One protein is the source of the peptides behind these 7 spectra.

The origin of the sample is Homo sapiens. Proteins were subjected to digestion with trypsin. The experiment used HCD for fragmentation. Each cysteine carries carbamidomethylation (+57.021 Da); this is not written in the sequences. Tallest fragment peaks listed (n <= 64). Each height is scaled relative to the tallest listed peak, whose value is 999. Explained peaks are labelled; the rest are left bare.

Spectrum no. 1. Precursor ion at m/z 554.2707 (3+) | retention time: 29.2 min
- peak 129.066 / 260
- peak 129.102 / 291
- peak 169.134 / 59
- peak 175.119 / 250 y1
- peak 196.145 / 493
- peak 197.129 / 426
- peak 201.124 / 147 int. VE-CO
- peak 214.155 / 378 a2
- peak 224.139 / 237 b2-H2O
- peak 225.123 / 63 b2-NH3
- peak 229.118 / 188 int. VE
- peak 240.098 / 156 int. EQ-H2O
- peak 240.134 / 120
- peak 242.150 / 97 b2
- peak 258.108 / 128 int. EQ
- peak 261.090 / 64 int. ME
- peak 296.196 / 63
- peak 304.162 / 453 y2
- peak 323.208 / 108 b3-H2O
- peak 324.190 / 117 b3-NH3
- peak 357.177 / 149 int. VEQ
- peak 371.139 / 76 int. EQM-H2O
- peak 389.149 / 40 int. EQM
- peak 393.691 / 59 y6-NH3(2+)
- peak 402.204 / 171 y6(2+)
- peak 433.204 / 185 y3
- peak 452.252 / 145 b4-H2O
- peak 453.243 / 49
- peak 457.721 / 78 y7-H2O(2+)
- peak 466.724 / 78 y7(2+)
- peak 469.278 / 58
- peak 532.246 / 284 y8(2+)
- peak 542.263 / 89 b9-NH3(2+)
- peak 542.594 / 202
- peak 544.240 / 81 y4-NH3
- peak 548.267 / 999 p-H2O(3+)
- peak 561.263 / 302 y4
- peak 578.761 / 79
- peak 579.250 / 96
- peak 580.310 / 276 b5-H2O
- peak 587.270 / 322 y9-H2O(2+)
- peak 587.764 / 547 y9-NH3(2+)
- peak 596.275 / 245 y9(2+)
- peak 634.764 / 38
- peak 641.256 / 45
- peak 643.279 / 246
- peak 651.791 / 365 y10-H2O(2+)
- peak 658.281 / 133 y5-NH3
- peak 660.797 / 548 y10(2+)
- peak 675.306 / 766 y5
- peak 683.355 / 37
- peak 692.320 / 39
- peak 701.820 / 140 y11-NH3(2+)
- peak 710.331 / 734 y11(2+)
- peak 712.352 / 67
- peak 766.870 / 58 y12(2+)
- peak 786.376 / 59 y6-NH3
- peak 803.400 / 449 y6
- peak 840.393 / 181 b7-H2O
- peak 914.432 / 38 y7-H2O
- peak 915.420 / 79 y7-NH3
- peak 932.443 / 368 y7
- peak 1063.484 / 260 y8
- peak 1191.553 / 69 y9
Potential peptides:
#1 QIVEQMEKNQEER | very strong, 99%

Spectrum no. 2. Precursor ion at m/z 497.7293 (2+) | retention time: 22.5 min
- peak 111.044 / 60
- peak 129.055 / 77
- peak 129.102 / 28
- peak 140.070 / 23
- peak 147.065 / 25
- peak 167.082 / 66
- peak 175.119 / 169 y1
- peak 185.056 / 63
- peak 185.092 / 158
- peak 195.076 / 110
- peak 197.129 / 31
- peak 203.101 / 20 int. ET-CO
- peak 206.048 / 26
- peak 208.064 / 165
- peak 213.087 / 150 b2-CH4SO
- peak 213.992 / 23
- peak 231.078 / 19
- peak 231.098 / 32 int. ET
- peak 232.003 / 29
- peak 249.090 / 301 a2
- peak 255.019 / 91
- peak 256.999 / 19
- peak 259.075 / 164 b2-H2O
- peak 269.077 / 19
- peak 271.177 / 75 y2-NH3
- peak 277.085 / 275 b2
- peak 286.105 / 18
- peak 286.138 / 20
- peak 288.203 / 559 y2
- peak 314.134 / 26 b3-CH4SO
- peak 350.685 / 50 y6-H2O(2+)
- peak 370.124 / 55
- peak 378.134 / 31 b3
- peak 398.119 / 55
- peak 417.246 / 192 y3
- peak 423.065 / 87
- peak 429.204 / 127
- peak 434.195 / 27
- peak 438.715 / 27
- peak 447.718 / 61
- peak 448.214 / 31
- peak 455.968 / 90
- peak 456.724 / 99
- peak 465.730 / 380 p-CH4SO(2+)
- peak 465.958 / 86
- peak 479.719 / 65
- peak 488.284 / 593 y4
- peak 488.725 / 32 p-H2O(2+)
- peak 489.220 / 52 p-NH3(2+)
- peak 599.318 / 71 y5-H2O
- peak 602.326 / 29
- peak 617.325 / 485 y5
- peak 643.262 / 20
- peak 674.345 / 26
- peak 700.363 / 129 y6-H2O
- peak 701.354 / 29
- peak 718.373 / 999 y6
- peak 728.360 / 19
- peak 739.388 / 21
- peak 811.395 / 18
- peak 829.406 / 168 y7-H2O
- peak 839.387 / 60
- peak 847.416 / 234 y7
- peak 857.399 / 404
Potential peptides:
#1 M(ox)ETEAELR | very strong, 99%

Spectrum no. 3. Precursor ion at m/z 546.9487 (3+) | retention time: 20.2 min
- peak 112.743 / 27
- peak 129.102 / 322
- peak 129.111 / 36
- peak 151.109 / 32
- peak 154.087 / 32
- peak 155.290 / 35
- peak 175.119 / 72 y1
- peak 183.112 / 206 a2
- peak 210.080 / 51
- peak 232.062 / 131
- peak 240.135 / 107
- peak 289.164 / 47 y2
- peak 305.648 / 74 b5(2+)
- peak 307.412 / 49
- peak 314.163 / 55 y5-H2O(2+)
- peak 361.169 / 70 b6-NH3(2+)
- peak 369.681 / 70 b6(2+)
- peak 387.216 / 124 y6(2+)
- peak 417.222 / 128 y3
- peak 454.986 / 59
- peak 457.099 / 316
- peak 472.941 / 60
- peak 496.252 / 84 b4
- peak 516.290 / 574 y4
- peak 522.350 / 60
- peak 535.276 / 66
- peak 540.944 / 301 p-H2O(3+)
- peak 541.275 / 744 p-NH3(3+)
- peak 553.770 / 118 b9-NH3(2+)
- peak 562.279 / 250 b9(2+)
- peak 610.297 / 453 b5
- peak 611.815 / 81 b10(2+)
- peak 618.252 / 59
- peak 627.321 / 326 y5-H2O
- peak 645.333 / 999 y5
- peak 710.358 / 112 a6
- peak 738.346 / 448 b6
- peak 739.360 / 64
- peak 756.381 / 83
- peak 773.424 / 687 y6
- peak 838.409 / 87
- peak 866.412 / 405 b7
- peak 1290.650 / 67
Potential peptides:
#1 (pyro)-QVRENQQKEVQNR | very strong, 99%

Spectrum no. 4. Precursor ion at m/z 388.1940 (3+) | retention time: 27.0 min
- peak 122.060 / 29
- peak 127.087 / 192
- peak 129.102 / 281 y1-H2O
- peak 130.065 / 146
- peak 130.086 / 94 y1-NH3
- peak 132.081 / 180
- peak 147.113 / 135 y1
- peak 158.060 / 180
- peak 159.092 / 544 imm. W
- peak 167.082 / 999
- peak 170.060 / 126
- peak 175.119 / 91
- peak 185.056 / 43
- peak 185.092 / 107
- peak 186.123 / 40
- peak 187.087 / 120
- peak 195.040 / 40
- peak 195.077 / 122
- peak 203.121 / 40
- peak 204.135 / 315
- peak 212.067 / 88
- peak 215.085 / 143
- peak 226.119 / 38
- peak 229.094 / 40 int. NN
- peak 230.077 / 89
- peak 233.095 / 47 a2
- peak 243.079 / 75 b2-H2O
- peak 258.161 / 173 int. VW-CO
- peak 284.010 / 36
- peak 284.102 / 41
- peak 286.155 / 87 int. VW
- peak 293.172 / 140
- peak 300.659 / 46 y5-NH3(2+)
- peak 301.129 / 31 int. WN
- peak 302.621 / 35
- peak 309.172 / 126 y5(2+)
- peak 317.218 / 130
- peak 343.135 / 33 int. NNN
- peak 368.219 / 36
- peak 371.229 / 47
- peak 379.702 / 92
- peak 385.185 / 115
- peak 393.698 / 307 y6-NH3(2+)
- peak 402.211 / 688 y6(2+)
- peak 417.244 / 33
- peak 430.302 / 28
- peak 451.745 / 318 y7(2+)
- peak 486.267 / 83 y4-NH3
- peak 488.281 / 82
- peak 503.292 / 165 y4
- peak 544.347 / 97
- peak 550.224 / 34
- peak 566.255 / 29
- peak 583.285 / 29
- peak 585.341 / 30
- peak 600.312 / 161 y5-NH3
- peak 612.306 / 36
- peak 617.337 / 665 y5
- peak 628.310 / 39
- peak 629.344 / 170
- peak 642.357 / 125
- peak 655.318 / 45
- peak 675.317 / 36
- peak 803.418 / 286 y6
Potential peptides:
#1 EMVWNNNKK | very strong, 99%

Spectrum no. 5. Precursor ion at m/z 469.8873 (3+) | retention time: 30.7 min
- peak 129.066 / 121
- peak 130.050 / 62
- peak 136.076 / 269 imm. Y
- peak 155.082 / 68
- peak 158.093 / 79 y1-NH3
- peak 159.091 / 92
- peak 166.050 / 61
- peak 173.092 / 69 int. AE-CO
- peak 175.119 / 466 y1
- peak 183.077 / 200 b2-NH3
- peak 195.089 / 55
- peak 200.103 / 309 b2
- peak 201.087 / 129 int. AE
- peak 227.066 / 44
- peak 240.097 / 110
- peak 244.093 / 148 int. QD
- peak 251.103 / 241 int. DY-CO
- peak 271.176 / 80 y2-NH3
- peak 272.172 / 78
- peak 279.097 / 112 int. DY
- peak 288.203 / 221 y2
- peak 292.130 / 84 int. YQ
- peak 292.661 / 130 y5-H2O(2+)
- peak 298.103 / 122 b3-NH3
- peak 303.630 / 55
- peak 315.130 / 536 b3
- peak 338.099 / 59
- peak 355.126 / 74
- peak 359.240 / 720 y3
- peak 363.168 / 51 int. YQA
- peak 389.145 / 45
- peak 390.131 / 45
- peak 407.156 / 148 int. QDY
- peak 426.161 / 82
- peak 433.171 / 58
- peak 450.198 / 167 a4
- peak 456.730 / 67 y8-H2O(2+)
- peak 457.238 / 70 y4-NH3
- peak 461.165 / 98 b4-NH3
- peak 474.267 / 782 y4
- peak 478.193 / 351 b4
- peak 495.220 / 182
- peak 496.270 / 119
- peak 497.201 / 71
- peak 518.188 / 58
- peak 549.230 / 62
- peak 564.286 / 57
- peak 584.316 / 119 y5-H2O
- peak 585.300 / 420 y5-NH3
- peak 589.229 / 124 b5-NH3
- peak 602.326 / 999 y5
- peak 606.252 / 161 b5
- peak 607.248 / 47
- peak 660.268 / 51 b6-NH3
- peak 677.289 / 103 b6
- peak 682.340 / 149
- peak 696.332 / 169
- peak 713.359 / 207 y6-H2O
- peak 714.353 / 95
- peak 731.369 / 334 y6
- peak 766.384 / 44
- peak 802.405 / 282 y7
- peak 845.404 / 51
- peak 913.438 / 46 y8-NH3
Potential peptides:
#1 AQDYQAEQDALR | very strong, 99%

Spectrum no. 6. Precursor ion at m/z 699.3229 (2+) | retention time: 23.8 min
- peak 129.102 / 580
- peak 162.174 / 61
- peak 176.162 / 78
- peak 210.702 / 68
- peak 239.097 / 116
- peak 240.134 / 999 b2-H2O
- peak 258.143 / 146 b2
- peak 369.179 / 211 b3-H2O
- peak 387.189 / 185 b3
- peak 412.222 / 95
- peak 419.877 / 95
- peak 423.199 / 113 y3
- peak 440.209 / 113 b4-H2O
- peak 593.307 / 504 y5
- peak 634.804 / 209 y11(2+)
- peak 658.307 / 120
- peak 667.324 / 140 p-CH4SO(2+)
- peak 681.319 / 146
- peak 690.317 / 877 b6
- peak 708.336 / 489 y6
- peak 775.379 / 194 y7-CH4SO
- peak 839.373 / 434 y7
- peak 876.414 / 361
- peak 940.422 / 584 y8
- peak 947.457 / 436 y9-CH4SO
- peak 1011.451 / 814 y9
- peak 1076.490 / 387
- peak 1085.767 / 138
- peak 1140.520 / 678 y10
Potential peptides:
#1 EKEATMDAVM(ox)TR | very strong, 99%

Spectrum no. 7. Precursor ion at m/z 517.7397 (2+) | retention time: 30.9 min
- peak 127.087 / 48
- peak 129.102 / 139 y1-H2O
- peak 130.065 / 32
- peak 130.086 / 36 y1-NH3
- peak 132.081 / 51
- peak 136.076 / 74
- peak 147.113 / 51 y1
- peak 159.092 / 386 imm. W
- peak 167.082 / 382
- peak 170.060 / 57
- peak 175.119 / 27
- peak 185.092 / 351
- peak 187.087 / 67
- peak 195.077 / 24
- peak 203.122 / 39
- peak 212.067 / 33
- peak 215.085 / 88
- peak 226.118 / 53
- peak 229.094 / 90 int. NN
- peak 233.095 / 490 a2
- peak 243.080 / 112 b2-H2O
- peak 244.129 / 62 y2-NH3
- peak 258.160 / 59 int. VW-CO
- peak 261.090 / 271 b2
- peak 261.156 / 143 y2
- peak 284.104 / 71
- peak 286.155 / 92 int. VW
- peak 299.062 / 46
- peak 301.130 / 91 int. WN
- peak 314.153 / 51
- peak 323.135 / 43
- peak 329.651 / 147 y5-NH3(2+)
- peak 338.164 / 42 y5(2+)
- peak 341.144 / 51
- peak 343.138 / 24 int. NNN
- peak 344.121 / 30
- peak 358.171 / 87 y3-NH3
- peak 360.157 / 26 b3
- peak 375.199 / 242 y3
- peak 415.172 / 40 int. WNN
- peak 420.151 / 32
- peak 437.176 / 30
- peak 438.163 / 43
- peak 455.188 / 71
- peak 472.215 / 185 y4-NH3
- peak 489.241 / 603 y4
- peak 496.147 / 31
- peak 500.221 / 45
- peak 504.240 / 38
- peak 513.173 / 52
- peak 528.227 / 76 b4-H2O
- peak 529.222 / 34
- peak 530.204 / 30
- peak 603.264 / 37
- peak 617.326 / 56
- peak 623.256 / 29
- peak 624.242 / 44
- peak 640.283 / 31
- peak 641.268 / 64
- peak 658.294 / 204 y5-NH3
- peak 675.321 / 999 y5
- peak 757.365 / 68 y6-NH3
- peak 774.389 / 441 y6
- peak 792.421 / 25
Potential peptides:
#1 EMVWNNNK | very strong, 99%

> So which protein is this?
Cilia- and flagella-associated protein 45 (CFAP45, Q9UL16).

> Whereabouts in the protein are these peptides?
EKEATMDAVMTR (134-145), EMVWNNNK (153-160), EMVWNNNKK (153-161), QIVEQMEKNQEER (260-272), AQDYQAEQDALR (379-390), METEAELR (414-421), QVRENQQKEVQNR (481-493).

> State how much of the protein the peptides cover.
They cover 67 of 551 residues (12%).